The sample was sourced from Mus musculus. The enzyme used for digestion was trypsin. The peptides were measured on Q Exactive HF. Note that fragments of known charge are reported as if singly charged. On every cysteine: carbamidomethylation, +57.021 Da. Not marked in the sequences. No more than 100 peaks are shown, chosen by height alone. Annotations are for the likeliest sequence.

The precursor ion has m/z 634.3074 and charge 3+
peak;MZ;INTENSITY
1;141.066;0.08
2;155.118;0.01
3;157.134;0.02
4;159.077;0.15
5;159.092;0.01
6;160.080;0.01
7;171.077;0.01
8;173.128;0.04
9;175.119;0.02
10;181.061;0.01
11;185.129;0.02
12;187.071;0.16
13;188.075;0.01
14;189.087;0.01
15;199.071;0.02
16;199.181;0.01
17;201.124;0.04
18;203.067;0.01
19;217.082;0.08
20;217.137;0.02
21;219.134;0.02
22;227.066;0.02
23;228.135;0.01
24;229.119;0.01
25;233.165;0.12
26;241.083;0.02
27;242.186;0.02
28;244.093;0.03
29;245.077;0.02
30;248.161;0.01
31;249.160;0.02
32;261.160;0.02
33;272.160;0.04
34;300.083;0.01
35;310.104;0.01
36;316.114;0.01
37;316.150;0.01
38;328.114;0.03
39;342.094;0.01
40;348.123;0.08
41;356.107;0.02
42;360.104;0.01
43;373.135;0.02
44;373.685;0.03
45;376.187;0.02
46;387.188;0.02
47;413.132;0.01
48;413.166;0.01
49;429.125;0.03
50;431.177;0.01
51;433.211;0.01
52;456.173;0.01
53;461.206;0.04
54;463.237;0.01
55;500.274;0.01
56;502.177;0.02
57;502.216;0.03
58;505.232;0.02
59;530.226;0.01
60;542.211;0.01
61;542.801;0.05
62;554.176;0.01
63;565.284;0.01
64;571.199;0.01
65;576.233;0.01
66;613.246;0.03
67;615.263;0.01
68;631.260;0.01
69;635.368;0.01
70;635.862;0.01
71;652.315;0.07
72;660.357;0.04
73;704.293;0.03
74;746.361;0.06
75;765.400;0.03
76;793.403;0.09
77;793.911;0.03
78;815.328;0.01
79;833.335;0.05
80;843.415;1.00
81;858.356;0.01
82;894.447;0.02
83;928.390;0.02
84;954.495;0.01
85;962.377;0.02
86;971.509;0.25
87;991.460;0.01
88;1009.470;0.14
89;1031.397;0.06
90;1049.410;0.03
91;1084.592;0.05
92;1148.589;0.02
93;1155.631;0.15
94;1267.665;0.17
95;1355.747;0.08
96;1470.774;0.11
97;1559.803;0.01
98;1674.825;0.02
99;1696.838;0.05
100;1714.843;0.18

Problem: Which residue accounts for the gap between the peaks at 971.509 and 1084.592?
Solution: The distance between the peaks is 113.083, which fits the residue mass of leucine or isoleucine (L/I), 113.084.

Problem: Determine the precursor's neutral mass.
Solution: It is 1899.900 Da, since (m/z − 1.00728) × 3 gives that value.

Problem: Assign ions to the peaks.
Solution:
* 175.119 = y1
* 746.361 = y6
* 373.685 = y6^2+
* 843.415 = y7
* 971.509 = y8
* 1084.592 = y9
* 542.801 = y9^2+
* 1155.631 = y10
* 1355.747 = y12
* 1470.774 = y13
* 793.403 = y14^2+
* 1714.843 = y15
* 187.071 = b2
* 316.114 = b3
* 316.150 = y5-H2O^2+
* 1696.838 = y15-H2O
* 413.132 = b4-H2O
* 159.077 = a2
* 157.134 = int(LA-CO)
* 173.128 = int(SL-CO)
* 185.129 = int(LA)
* 201.124 = int(SL)
* 203.067 = int(DS)
* 217.082 = int(ED-CO)
* 227.066 = int(ED-H2O)
* 242.186 = int(IK)
* 245.077 = int(ED)
* 272.160 = int(SLA)
* 342.094 = int(EDD-H2O)
* 360.104 = int(EDD)
* 387.188 = int(DSLA)
* 431.177 = int(DDSL)
* 160.080 = a2 iso1
* 188.075 = b2 iso1
* 793.911 = y14^2+ iso1

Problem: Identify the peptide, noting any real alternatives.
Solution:
  GEEDDSLAIKPPQQMSR (0.99)

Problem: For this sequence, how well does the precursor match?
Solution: With a calculated m/z of 634.3072, the error comes to +0.4 ppm.